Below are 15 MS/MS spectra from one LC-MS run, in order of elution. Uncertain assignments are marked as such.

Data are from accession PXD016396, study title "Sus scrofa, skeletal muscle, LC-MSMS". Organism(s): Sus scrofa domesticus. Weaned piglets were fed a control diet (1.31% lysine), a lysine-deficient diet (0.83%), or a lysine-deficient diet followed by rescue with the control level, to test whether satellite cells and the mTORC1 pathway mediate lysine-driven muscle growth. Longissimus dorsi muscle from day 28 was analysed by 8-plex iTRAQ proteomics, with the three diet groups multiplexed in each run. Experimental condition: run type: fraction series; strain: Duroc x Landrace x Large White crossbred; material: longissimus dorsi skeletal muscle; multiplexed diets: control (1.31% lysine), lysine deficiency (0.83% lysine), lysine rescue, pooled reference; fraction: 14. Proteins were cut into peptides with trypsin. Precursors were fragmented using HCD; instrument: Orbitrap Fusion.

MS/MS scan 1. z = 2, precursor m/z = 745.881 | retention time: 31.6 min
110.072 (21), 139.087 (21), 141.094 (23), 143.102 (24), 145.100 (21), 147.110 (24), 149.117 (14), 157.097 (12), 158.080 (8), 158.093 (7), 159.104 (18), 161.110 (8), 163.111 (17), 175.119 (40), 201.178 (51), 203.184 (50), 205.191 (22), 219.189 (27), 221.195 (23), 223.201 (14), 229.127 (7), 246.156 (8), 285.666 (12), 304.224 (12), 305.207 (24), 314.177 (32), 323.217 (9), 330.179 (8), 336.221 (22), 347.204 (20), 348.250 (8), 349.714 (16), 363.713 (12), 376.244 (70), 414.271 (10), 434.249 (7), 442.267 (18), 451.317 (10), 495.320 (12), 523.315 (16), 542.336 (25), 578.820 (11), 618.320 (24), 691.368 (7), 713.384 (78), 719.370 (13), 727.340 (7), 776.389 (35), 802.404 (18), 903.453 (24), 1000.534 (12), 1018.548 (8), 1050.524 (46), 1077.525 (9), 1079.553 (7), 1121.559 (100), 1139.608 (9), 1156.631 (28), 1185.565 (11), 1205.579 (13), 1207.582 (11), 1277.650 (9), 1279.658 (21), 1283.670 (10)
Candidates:
  [iTRAQ8plex]-AFTM[Oxidation]TAAETAR isolated at M+1 (fairly high, 95%)
Theoretical neutral mass: 1488.7549 Da; Intensity explained: 24%; Bonds covered: 6 of 10; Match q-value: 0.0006; Observed mass: 1489.747 Da (M+1 peak)
Assignments:
parent-CH4SO++: 713.38
y10-CH4SO: 1050.52
y1: 175.12
y6: 618.32
y9-CH4SO: 903.45
y3: 347.20
y8-CH4SO: 802.40
b2: 523.32
y7: 719.37
a2: 495.32
y2: 246.16
y3-NH3: 330.18
y2-NH3: 229.13
y1-NH3: 158.09

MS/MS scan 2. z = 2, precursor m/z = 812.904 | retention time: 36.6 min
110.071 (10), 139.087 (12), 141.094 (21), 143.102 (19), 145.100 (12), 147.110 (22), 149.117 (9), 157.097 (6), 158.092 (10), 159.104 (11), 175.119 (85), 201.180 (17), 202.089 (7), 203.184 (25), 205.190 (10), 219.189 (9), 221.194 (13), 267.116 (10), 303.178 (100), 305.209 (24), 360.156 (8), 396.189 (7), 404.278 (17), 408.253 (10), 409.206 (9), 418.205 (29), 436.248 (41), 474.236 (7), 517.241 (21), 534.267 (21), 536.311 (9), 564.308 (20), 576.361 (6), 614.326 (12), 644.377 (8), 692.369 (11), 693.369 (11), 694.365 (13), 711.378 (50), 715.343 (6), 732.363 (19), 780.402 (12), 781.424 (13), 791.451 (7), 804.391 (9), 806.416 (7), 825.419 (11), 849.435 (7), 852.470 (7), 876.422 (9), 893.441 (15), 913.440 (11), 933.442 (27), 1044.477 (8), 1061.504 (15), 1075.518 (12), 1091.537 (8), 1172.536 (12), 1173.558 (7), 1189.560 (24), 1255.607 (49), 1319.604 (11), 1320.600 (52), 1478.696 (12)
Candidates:
  [iTRAQ8plex]-MQQGGSPTPFDR (high, 99%)
Theoretical neutral mass: 1623.7982 Da; Intensity explained: 35%; Bonds covered: 8 of 11; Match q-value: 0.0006; Observed mass: 1623.793 Da; Peptide ends: one end was not made by the enzyme
Assignments:
y1: 175.12
b1: 436.25
y9: 933.44
y11: 1189.56
y4-NH3: 517.24
y4: 534.27
b2: 564.31
y6: 732.36
y10: 1061.50
b6: 893.44
y11-NH3: 1172.54
b3: 692.37
a1: 408.25
y1-NH3: 158.09
y8: 876.42
a2: 536.31
parent-NH3++: 804.39
int. PFD: 360.16
b8: 1091.54
y10-NH3: 1044.48
b5: 806.42
y6-NH3: 715.34

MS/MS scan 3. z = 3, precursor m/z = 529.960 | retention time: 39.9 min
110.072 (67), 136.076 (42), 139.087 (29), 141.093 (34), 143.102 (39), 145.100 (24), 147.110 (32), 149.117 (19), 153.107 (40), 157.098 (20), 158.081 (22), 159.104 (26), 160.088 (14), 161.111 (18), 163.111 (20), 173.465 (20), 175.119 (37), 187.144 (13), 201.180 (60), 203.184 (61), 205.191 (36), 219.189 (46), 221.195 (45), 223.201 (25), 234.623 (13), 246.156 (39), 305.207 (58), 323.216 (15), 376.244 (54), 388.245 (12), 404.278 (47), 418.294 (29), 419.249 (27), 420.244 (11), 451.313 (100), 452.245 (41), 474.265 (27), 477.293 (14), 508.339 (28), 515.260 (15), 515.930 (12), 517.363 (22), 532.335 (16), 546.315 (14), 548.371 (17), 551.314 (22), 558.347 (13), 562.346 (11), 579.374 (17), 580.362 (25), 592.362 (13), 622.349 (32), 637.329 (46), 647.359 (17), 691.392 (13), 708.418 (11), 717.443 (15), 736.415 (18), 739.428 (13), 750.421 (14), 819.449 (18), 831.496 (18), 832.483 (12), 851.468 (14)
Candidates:
  [iTRAQ8plex]-ATSTATLYVEAR isolated at M+1 (high, 99%)
Theoretical neutral mass: 1585.8618 Da; Intensity explained: 21%; Bonds covered: 8 of 11; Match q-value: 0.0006; Observed mass: 1586.858 Da (M+1 peak)
Assignments:
b1: 376.24
y5: 637.33
Imm-Y: 136.08
y2: 246.16
y1: 175.12
y4: 474.27
b6-H2O: 819.45
b5: 736.42
b4-H2O: 647.36
b3-H2O: 546.32
y6: 750.42
y7: 851.47
b2: 477.29
a5: 708.42

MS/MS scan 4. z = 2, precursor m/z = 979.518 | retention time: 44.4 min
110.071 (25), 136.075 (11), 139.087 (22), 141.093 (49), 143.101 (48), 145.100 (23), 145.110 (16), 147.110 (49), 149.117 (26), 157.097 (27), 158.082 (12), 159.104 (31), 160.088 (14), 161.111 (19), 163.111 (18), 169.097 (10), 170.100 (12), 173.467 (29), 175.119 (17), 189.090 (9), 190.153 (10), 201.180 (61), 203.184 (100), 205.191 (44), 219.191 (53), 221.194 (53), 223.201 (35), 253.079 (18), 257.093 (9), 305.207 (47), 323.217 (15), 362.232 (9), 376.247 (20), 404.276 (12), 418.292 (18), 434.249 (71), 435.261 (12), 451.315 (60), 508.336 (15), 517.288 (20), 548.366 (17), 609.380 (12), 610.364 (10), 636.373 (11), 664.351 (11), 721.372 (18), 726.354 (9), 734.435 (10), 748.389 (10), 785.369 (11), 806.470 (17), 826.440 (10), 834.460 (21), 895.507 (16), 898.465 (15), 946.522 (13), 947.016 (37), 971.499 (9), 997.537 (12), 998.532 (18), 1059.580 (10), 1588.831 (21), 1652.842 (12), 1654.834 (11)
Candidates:
  [iTRAQ8plex]-EM[Oxidation]FGLYGQTTGK[iTRAQ8plex] isolated at M+2 (fairly high, 85%)
Theoretical neutral mass: 1955.0284 Da; Intensity explained: 22%; Bonds covered: 7 of 11; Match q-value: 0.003; Observed mass: 1957.021 Da (M+2 peak)
Assignments:
b1: 434.25
y1: 451.32
tag ion: 305.21
b5-CH4SO: 834.46
b2-CH4SO: 517.29
b4-CH4SO: 721.37
y6: 895.51
y2: 508.34
b5: 898.47
y3: 609.38
Imm-Y: 136.08
b3-CH4SO: 664.35
b4: 785.37

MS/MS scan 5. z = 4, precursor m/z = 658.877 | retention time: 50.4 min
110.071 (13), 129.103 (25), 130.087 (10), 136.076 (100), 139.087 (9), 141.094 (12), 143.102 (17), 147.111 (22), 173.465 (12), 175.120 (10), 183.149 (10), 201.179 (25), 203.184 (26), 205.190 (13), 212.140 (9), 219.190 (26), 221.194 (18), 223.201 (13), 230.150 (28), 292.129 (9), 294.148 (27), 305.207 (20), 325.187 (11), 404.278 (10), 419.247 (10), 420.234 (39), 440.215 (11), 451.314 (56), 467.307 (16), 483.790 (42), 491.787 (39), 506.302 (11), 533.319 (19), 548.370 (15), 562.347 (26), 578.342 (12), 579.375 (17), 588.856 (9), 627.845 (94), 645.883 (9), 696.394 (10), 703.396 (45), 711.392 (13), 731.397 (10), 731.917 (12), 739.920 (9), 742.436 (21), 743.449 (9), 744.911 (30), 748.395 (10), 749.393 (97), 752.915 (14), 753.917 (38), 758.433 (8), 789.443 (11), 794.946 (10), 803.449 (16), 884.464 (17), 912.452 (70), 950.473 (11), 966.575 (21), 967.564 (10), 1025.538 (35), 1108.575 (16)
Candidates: unassigned
Observed mass: 2631.479 Da

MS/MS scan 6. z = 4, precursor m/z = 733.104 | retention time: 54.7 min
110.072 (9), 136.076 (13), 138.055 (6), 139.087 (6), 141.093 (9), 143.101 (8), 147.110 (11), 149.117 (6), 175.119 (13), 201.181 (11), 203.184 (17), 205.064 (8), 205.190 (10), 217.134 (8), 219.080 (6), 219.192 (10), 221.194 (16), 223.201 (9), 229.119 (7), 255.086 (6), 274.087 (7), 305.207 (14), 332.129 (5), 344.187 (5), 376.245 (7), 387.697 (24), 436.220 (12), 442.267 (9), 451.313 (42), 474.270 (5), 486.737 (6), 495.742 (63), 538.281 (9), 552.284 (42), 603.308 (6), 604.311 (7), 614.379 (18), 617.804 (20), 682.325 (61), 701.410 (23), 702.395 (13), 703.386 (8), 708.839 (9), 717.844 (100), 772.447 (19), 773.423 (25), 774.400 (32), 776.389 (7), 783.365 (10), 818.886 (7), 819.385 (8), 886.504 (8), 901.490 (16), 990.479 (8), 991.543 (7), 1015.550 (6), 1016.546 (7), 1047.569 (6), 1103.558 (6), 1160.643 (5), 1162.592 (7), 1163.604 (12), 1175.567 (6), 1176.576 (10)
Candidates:
  [iTRAQ8plex]-ASSHSTDLMEAMAM[Oxidation]GSVEASYK[iTRAQ8plex] isolated at M+2 (fairly high, 95%)
Theoretical neutral mass: 2926.3972 Da; Intensity explained: 60%; Bonds covered: 15 of 21; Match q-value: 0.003; Observed mass: 2928.387 Da (M+2 peak)
Assignments:
b11++: 717.84
b7++: 495.74
b10++: 682.33
b8++: 552.28
y1: 451.31
b5: 774.40
y3: 701.41
b9++: 617.80
y4: 772.45
y2: 614.38
y5: 901.49
Imm-Y: 136.08
b12++: 783.37
b11-H2O++: 708.84
Imm-H: 110.07
b7: 990.48
int. M[Oxidation]G: 205.06
b13++ iso1: 819.39
b1: 376.25
b13++: 818.89
int. DL: 229.12
int. AM[Oxidation]: 219.08
b8: 1103.56
b7-H2O++: 486.74
int. MEA: 332.13
b4++: 344.19

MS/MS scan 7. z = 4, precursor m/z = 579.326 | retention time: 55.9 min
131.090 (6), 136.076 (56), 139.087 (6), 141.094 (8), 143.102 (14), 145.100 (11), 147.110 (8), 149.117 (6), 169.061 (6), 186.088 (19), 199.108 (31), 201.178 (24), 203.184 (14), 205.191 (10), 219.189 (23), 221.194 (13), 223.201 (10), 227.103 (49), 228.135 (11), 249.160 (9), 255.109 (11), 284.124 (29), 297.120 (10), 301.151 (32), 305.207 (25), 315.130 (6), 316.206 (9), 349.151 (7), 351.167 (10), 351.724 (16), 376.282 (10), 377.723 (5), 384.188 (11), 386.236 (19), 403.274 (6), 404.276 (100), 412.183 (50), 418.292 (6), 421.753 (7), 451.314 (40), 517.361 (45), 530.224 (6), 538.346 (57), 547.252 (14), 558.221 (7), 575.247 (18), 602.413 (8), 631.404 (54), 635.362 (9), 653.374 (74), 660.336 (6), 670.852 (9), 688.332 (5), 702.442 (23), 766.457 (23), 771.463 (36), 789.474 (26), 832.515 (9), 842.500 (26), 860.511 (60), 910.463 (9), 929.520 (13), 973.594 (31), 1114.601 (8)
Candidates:
  [iTRAQ8plex]-VLNASAIPEGQYIDSK[iTRAQ8plex] isolated at M+1 (high, 99%)
Theoretical neutral mass: 2312.2837 Da; Intensity explained: 71%; Bonds covered: 13 of 15; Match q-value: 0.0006; Observed mass: 2313.275 Da (M+1 peak)
Assignments:
b1: 404.28
y3: 653.37
b6: 860.51
y2: 538.35
Imm-Y: 136.08
b3: 631.40
int. PEGQ: 412.18
int. PE: 227.10
b2: 517.36
y1: 451.31
b5-H2O: 771.46
int. PE-CO: 199.11
b7: 973.59
int. PEG: 284.12
b6-H2O: 842.50
b5: 789.47
b4: 702.44
y4: 766.46
int. NA: 186.09
int. PEGQY: 575.25
y5: 929.52
int. LN: 228.14
a1: 376.28
int. EGQ-H2O: 297.12
y9++: 670.85
y3-H2O: 635.36
a6: 832.52
y7: 1114.60
int. GQY: 349.15
int. EGQ: 315.13

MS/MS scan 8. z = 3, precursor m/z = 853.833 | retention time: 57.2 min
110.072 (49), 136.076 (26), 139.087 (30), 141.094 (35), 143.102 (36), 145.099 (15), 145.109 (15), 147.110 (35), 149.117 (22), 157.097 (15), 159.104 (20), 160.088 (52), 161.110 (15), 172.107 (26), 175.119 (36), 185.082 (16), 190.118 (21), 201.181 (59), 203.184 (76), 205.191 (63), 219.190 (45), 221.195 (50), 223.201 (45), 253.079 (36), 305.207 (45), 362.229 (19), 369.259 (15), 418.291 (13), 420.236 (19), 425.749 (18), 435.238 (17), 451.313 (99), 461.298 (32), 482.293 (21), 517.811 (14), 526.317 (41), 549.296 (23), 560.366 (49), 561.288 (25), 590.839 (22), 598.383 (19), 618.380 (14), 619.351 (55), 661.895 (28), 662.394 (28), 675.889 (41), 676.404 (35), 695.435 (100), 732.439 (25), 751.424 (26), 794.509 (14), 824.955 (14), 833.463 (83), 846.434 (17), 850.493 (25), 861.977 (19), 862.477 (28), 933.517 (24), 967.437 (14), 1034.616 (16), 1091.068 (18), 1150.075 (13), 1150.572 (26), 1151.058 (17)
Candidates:
  [iTRAQ8plex]-K[iTRAQ8plex]AQDEGLLSDVVPFK[iTRAQ8plex] isolated at M+1 (high, 99%)
Theoretical neutral mass: 2557.4884 Da; Intensity explained: 27%; Bonds covered: 11 of 14; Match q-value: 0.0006; Observed mass: 2558.477 Da (M+1 peak)
Assignments:
y3: 695.44
y1: 451.31
b10++: 833.46
b6++: 619.35
b7++: 675.89
b4++: 526.32
b8++: 732.44
b5++: 590.84
y2: 598.38
b1++: 369.26
b4-NH3++: 517.81
y4: 794.51
b10-NH3++: 824.96

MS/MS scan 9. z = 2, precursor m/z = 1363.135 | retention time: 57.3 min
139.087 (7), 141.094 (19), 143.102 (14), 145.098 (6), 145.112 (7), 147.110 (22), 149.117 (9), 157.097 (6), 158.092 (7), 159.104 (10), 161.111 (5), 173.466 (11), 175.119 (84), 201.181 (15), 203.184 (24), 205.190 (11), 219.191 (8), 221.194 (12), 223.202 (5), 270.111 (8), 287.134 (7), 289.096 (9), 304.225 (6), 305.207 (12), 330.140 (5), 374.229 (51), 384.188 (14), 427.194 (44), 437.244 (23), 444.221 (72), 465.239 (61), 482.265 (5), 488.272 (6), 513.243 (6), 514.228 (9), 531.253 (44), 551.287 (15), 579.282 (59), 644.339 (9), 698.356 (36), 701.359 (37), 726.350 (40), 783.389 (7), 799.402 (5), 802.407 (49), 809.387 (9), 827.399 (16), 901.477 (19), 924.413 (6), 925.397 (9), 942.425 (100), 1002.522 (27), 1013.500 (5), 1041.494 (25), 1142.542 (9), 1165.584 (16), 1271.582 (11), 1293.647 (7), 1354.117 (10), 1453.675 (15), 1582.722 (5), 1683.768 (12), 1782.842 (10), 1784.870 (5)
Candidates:
  [iTRAQ8plex]-C[Carbamidomethyl]NFTDVTEC[Carbamidomethyl]QYTVTGLSPGDR isolated at M+1 (high, 99%)
Theoretical neutral mass: 2723.2474 Da; Intensity explained: 75%; Bonds covered: 18 of 20; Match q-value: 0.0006; Observed mass: 2724.255 Da (M+1 peak)
Assignments:
b5: 942.43
y1: 175.12
y4: 444.22
b1: 465.24
b2: 579.28
y8: 802.41
y5: 531.25
y4-NH3: 427.19
b3: 726.35
y7: 701.36
a3: 698.36
y10: 1002.52
b6: 1041.49
a1: 437.24
y9: 901.48
y11: 1165.58
b4: 827.40
y13: 1453.68
a2: 551.29
y15: 1683.77
b8: 1271.58
y16: 1782.84
parent-NH3++: 1354.12
b7: 1142.54
b5-NH3: 925.40
y5-NH3: 514.23
y6: 644.34
b4-H2O: 809.39
int. C[Carbamidomethyl]Q: 289.10
int. PGD: 270.11
y1-NH3: 158.09
y12: 1293.65
y5-H2O: 513.24
b5-H2O: 924.41
a6: 1013.50
y3-NH3: 330.14
y14: 1582.72

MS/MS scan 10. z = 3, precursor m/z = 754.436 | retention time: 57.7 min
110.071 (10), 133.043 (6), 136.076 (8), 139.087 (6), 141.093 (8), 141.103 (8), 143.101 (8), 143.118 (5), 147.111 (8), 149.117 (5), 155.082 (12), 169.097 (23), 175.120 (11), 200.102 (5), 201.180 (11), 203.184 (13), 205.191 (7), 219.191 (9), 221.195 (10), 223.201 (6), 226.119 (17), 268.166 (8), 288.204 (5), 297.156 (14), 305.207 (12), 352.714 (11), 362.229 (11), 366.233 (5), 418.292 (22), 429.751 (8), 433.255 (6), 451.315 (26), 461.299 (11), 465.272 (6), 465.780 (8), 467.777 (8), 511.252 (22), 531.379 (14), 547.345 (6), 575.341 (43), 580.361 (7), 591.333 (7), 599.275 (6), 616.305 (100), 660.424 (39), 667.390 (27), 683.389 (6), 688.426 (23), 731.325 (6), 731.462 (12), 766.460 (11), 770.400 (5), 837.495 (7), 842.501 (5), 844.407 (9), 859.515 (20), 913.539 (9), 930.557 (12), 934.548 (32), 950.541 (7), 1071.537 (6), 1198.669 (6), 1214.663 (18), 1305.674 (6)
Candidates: none found
Observed mass: 2260.286 Da

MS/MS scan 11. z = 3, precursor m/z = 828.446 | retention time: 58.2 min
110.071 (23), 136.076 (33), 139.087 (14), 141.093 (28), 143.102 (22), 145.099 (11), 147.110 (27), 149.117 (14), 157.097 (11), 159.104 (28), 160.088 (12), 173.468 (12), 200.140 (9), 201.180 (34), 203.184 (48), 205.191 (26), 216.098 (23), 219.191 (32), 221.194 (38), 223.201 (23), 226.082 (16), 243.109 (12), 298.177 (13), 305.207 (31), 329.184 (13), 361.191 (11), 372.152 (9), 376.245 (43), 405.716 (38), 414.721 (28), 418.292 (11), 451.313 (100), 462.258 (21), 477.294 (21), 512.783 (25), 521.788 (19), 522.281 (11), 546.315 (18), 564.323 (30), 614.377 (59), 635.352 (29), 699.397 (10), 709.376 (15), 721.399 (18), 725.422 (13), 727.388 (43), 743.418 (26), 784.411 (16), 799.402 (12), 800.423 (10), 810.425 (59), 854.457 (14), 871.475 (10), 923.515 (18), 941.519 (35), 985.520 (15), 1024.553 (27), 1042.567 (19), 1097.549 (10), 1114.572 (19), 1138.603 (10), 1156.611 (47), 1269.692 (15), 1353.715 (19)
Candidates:
  [iTRAQ8plex]-ATSYTITNLVENQEYK[iTRAQ8plex] isolated at M+1 (high, 99%)
Theoretical neutral mass: 2481.3212 Da; Intensity explained: 48%; Bonds covered: 14 of 15; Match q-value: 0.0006; Observed mass: 2482.316 Da (M+1 peak)
Assignments:
y1: 451.31
b5-H2O: 810.43
y2: 614.38
b8: 1156.61
b4: 727.39
b1: 376.25
b6: 941.52
Imm-Y: 136.08
b3: 564.32
b7-H2O: 1024.55
y3: 743.42
int. TN: 216.10
b2: 477.29
y6: 1114.57
b7: 1042.57
b6-H2O: 923.52
b3-H2O: 546.32
b4-H2O: 709.38
b9: 1269.69
y5: 985.52
y4-NH3: 854.46
int. NQ: 243.11
y4: 871.48
b8-H2O: 1138.60
a4: 699.40
int. ENQ: 372.15

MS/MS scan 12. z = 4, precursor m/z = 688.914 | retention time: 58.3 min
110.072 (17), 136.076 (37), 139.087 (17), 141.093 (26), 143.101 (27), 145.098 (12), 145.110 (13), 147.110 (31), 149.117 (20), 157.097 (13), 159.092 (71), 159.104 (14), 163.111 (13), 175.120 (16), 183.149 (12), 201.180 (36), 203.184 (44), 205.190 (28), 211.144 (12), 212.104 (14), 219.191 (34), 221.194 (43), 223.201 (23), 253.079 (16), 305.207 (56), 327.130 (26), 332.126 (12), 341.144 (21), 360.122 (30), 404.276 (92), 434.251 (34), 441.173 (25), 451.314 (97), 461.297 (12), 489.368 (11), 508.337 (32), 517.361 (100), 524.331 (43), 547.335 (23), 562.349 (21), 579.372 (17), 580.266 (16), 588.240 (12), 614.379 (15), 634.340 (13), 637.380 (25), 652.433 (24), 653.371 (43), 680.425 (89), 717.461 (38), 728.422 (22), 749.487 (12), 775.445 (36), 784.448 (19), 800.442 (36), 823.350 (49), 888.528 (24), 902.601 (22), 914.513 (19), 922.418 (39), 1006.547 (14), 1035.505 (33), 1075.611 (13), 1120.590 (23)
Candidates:
  [iTRAQ8plex]-EIIDLIK[iTRAQ8plex]PDQVEGIQK[iTRAQ8plex] isolated at M+2 (fairly high, 95%)
Theoretical neutral mass: 2749.6358 Da; Intensity explained: 15%; Bonds covered: 7 of 15; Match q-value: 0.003; Observed mass: 2751.627 Da (M+2 peak)
Assignments:
y1: 451.31
b7++: 717.46
b4: 775.45
b1: 434.25
b5: 888.53
b2: 547.34
y2-NH3: 562.35
y2: 579.37

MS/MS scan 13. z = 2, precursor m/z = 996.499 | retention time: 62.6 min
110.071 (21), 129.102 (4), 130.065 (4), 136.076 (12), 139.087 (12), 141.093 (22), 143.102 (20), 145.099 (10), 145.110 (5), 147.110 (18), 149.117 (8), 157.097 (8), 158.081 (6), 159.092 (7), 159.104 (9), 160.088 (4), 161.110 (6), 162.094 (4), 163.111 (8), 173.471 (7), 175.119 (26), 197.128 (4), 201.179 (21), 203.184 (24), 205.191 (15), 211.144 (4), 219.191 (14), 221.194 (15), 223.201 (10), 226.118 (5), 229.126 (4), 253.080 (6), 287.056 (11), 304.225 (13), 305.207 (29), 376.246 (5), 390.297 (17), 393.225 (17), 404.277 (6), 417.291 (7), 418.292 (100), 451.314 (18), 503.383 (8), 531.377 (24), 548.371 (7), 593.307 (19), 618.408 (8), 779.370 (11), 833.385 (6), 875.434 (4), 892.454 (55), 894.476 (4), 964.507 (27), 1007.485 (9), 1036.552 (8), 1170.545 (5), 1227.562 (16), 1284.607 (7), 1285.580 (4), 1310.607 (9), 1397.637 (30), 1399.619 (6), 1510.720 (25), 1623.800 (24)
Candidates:
  [iTRAQ8plex]-LISM[Oxidation]GYDLGEAEFAR (high, 99%)
Theoretical neutral mass: 1990.9977 Da; Intensity explained: 48%; Bonds covered: 11 of 14; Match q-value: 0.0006; Observed mass: 1990.983 Da; Peptide ends: one end was not made by the enzyme
Assignments:
b1: 418.29
y8: 892.45
y13-CH4SO: 1397.64
parent-CH4SO++: 964.51
y1: 175.12
y14-CH4SO: 1510.72
b2: 531.38
y5: 593.31
a1: 390.30
y3: 393.23
y11: 1227.56
Imm-Y: 136.08
y7: 779.37
y12-CH4SO: 1310.61
y9: 1007.49
b3: 618.41
a2: 503.38
y10: 1170.55
y8-NH3: 875.43
y2-NH3: 229.13

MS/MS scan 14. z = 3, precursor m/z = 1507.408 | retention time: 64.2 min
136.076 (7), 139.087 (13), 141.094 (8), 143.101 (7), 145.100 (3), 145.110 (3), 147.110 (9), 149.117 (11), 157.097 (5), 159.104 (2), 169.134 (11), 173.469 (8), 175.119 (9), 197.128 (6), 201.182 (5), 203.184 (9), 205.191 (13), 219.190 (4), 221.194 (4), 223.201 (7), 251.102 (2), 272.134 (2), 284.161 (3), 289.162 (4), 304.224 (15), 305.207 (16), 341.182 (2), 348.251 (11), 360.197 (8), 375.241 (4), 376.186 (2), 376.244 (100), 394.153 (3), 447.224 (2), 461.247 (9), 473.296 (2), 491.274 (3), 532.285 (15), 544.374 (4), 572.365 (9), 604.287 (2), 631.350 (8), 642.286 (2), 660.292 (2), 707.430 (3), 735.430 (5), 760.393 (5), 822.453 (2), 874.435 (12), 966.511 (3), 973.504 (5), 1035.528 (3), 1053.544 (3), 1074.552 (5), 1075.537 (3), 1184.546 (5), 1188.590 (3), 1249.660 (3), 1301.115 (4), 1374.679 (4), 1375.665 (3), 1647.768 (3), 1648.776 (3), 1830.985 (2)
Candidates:
  [iTRAQ8plex]-APVYSGSSPVSGYFVDFK[iTRAQ8plex]EEDSGEWNTVNEVATANR isolated at M+3 (fairly high, 95%)
Theoretical neutral mass: 4516.1920 Da; Intensity explained: 60%; Bonds covered: 21 of 35; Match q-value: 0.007; Observed mass: 4519.202 Da (M+3 peak)
Assignments:
b1: 376.24
y5: 532.29
y8: 874.44
int. PV-CO: 169.13
a1: 348.25
b3: 572.37
y4: 461.25
y1: 175.12
y6: 631.35
y3: 360.20
Imm-Y: 136.08
int. PV: 197.13
y7: 760.39
y10: 1074.55
b4: 735.43
y9: 973.50
a3: 544.37
y2: 289.16
y12: 1374.68
y11: 1188.59
y15 iso1: 1648.78
int. SPV: 284.16
b8: 1053.54
y15: 1647.77
b8-H2O: 1035.53
b10: 1249.66
b7: 966.51
b2: 473.30
y2-NH3: 272.13
b5: 822.45
int. YS: 251.10
int. PVSG: 341.18
int. PVYS: 447.22

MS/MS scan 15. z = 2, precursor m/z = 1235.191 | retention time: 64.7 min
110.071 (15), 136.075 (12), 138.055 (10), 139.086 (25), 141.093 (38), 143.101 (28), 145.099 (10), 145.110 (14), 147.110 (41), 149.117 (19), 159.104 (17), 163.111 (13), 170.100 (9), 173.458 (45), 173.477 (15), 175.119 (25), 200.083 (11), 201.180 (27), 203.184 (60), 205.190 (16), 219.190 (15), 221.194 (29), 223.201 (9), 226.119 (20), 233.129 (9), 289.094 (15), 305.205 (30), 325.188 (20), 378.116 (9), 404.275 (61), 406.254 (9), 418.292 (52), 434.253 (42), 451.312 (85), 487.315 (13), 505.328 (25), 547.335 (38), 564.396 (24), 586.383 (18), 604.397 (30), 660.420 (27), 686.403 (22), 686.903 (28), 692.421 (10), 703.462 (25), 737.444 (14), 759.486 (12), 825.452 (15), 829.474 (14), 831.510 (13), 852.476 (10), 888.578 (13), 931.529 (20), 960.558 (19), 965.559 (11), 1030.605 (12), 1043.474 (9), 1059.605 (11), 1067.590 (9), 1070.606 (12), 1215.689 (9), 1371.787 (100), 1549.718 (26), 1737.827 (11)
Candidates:
  [iTRAQ8plex]-VTVVQEVDTVEIC[Carbamidomethyl]GALK[iTRAQ8plex] isolated at M+1 (high, 99%)
Theoretical neutral mass: 2467.3817 Da; Intensity explained: 25%; Bonds covered: 11 of 16; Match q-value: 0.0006; Observed mass: 2468.367 Da (M+1 peak)
Assignments:
y1: 451.31
b1: 404.28
b3: 604.40
b4: 703.46
b2: 505.33
y2: 564.40
b6: 960.56
b3-H2O: 586.38
int. C[Carbamidomethyl]GA: 289.09
b2-H2O: 487.32
b5: 831.51
y6: 965.56
b7: 1059.61
y5: 852.48